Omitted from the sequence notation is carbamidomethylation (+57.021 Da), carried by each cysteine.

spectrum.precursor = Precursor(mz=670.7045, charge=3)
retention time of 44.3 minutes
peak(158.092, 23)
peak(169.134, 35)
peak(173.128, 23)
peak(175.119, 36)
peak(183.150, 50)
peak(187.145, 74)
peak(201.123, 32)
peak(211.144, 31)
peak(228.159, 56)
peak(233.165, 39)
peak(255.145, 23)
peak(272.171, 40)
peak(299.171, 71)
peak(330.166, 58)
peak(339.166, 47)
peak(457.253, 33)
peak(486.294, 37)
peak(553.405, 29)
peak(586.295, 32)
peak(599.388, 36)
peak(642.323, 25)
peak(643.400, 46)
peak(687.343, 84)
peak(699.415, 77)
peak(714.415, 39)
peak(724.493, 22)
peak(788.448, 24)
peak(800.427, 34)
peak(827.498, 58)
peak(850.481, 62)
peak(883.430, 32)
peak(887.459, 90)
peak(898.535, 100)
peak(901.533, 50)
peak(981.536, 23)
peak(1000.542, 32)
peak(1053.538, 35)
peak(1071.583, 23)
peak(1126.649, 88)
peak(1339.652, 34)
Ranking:
1. NALLGGALTGAALSLTEANPR | very strong
Chemical formula: C86H148N26O29
Error: +0.6 ppm
Share of listed intensity explained: 33%
Backbone bonds with an ion: 10 of 20
Protein match: Uncharacterized protein (LOC112280612, A9T2Y3)
Residues: 102-122
Neutral mass: 2009.092 Da
Order taken from the database: N1-L3, L4-A11, A18-N19
Labelled peaks: {"a_2": 158.092, "y_1": 175.119, "y_2-NH3": 255.145, "y_2": 272.171, "b_3": 299.171, "y_4": 457.253, "y_5": 586.295, "y_6": 687.343, "y_7": 800.427, "b_10-H2O": 850.481, "y_8": 887.459, "y_9": 1000.542, "y_10": 1071.583}

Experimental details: Experimental condition: organism: Physcomitrella patens. Enzyme used for proteolysis: trypsin. Instrument used: Q Exactive.